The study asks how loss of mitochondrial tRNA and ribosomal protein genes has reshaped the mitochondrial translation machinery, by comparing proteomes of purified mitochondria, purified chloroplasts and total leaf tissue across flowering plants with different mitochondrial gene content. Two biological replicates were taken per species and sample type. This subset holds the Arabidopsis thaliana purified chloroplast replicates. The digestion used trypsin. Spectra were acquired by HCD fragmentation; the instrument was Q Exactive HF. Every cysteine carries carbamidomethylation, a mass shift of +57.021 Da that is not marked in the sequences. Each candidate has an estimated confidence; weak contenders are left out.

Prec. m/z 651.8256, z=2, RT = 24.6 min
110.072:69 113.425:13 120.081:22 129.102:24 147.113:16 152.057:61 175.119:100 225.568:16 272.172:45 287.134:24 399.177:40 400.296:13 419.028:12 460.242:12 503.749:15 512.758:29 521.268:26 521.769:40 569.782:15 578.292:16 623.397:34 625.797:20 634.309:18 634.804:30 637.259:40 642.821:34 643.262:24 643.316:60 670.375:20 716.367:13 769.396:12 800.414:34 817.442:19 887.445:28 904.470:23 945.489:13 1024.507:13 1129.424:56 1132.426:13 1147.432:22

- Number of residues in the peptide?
  A total of 11 residues.

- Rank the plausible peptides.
    FNHSFGNARPR | confident

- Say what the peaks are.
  {"y1+": 175.119, "y2+": 272.172, "y6+": 670.375, "y7+": 817.442, "y8+": 904.470, "y9++": 521.268, "y10++": 578.292, "b3+": 399.177, "y7-NH3+": 800.414, "y8-NH3+": 887.445, "y9-NH3+": 1024.507, "y9-NH3++": 512.758, "y10-NH3++": 569.782, "precursor-H2O++": 642.821, "precursor-NH3++": 643.316, "Imm-H": 110.072, "Imm-F": 120.081}

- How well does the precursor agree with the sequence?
  Error in ppm: -0.8 (calculated m/z 651.8262).

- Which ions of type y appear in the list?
  y1, y2, y6, y7, y8, y9 and y10.

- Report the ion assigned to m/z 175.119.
  m/z 175.119 is assigned as y1+, that is, the last residue (R), charge 1+.

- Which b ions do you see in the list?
  b3.